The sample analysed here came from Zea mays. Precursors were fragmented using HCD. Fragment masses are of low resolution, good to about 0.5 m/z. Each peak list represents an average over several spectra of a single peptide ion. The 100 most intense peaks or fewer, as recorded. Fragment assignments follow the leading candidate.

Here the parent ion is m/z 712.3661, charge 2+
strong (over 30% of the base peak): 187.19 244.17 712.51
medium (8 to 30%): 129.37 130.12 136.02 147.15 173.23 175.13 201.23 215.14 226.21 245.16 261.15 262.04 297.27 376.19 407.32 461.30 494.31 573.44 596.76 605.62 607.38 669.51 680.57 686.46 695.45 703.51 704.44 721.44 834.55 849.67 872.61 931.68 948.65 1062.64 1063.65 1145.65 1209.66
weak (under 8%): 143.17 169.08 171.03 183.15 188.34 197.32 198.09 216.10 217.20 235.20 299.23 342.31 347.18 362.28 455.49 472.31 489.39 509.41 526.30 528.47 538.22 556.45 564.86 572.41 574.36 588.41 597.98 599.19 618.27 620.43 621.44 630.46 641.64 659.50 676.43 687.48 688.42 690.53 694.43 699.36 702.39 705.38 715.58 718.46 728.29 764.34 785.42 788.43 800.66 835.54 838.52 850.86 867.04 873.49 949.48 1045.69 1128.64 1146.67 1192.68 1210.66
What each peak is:
  147.15 y1 +K
  244.17 y2 +P
  407.32 y3 +Y
  494.31 y4 +S
  607.38 y5 +L
  721.44 y6 +N
  834.55 y7 +L
  948.65 y8 +N
  1062.64 y9 +N
  1209.66 y10 +M[Oxidation]
  605.62 y10++
  215.14 b2 +TI
  362.28 b3 +M[Oxidation]
  226.21 y2-H2O
  1192.68 y10-NH3
  197.32 b2-H2O
  572.41 b5-H2O
  573.44 b5-NH3
  686.46 b6-NH3
  187.19 a2
  136.02 imm. Y
  574.36 b5-NH3 13C
  835.54 y7 13C
  949.48 y8 13C
  1063.65 y9 13C
  1210.66 y10 13C
Peptide matches:
* TIM[Oxidation]NNLNLSYPK: very strong
Mods: oxidation on M3; Theoretical neutral mass: 1422.7177 Da; Order taken from the database: T1-I2